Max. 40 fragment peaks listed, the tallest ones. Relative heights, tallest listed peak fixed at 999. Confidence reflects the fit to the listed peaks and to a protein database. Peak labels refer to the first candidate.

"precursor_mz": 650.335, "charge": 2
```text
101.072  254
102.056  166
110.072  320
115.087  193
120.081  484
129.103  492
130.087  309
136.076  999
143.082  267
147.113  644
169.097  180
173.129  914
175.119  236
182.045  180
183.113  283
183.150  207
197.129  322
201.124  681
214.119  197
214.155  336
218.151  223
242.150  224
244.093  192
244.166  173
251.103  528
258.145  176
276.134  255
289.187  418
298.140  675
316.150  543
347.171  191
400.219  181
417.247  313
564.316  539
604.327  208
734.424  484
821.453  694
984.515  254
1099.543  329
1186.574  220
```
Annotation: immonium Q 101.072, int(AA-CO) 115.087, immonium F 120.081, y1-H2O 129.103, y1-NH3 130.087, immonium Y 136.076, int(AA) 143.082, y1 147.113, a2 173.129, b2-H2O 183.113, b2 201.124, y2 218.151, int(YS) 251.103, int(SGI) 258.145, int(FQ) 276.134, y3 289.187, b3-H2O 298.140, b3 316.150, int(FQA) 347.171, y4-NH3 400.219, y4 417.247, y5 564.316, y7 734.424, y8 821.453, y9 984.515, y10 1099.543, y11 1186.574
Best hit: LSDYSGIFQAAK
P(correct): 0.99
Modifications: none
Chemical formula: C59H90N14O19
Calculated mass: 1298.6507 Da
Intensity explained: 80%
Bonds covered: 10 of 11
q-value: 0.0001
Species: Caenorhabditis elegans

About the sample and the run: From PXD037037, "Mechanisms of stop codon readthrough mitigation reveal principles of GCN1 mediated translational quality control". Organisms in this study: Caenorhabditis elegans and Homo sapiens. Proteins were digested with trypsin. Fragmentation: HCD; instrument: Q Exactive HF.